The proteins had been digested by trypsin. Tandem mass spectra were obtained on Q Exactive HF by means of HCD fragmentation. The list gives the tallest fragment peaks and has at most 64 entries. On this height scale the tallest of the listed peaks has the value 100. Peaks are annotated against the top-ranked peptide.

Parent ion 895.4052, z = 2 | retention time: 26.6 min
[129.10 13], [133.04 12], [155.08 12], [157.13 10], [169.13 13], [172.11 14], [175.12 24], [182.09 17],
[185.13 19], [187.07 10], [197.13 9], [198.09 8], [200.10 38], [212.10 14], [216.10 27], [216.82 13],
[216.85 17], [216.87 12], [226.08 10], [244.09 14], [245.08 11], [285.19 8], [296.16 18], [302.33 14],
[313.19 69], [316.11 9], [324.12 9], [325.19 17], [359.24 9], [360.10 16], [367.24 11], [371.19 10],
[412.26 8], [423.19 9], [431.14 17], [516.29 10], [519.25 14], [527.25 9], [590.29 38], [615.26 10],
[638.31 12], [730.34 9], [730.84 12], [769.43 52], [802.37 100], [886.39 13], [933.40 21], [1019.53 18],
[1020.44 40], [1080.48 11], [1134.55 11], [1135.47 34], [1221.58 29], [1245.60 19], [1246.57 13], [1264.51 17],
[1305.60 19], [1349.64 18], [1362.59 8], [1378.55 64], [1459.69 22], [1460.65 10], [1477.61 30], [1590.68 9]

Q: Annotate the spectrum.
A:
ion	m/z
int. AL-CO	157.13
a2	172.11
y1	175.12
b2-H2O	182.09
int. AL	185.13
int. DA	187.07
int. SQ-H2O	198.09
b2	200.10
int. SQ	216.10
int. NE-H2O	226.08
int. NE	244.09
int. ED	245.08
a3	285.19
b3-NH3	296.16
b3	313.19
b4	412.26
y4	519.25
y5	590.29
b6-NH3	638.31
y7	802.37
p-H2O²⁺	886.39
y8	933.40
y9	1020.44
y10	1135.47
y11	1264.51
y12	1378.55
y13	1477.61
y14	1590.68

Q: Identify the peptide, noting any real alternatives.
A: QALVNEDSMPDASQER
Conf.: 99%

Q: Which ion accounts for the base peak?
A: m/z 802.37 is assigned as y7, that is, the last 7 residues (PDASQER), charge 1+.

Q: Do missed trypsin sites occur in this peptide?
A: No.

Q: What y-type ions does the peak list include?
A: y1, y4, y5, y7, y8, y9, y10, y11, y12, y13 and y14.

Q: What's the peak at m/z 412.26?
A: The ion b4 accounts for m/z 412.26: the first 4 residues (QALV), charge 1+.